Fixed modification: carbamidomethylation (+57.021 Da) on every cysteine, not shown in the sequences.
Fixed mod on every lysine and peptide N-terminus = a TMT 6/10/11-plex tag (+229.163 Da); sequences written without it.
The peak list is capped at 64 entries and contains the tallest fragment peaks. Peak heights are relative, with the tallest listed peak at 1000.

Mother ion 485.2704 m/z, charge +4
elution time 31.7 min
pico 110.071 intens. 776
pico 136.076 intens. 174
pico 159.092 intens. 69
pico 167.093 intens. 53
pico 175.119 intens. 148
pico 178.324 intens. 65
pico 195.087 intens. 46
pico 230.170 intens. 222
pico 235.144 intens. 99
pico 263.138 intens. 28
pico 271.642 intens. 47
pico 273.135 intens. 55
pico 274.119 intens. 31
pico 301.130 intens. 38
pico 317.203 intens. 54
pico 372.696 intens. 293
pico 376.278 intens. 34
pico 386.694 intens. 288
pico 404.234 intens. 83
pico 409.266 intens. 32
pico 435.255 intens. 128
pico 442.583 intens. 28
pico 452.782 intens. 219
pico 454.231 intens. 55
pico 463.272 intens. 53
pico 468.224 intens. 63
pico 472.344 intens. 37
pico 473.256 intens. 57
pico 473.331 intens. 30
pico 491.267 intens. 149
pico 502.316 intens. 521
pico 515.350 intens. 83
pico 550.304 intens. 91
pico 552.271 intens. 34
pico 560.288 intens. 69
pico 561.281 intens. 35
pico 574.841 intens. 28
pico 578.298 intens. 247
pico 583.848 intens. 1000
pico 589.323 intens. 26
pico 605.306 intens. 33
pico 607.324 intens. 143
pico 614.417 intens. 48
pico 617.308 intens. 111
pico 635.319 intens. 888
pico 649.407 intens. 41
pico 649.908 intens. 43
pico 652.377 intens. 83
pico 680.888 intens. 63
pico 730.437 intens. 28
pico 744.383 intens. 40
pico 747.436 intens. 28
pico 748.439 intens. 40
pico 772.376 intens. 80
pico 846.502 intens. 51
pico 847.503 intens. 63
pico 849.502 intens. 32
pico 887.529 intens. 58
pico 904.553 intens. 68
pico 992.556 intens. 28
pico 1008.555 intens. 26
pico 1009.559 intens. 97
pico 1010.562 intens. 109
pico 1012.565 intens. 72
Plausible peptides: {"SSSSGHYVSWVKR": "99%"}
Theoretical neutral mass: 1937.0525 Da
Precursor error: +0.0 ppm
Matched intensity: 83%
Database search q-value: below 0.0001
Protein: Ubiquitin carboxyl-terminal hydrolase 14 (USP14, P54578)
Protein positions: 430-442
Stretches of unproven order: W10-K12
Assignments: 110.071 imm. H; 136.076 imm. Y; 159.092 imm. W; 167.093 int(GH-CO); 175.119 y1; 195.087 int(GH); 230.170 whole tag; 235.144 int(YV-CO); 263.138 int(YV); 273.135 int(HY-CO); 274.119 int(SW); 301.130 int(HY); 317.203 b1; 386.694 b6²⁺; 404.234 b2; 409.266 y4²⁺; 435.255 y8³⁺; 452.782 y5²⁺; 463.272 a3; 468.224 b7²⁺; 473.256 b3-H2O; 491.267 b3; 502.316 y6²⁺; 515.350 y2-NH3; 550.304 a4; 552.271 b9-H2O²⁺; 560.288 b4-H2O; 561.281 b9²⁺; 574.841 y7-H2O²⁺; 578.298 b4; 583.848 y7²⁺; 607.324 a5; 614.417 y3-NH3; 617.308 b5-H2O; 635.319 b5; 652.377 y8²⁺; 680.888 y9²⁺; 744.383 a6; 772.376 b6; 887.529 y5-NH3; 904.553 y5

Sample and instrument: The analysed material came from Homo sapiens. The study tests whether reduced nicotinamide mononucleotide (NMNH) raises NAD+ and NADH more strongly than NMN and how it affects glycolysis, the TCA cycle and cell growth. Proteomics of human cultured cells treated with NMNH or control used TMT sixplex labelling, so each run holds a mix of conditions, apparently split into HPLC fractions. Sample conditions: material: cultured cells. Protease: trypsin. Precursors were fragmented using HCD; instrument: Orbitrap Fusion Lumos.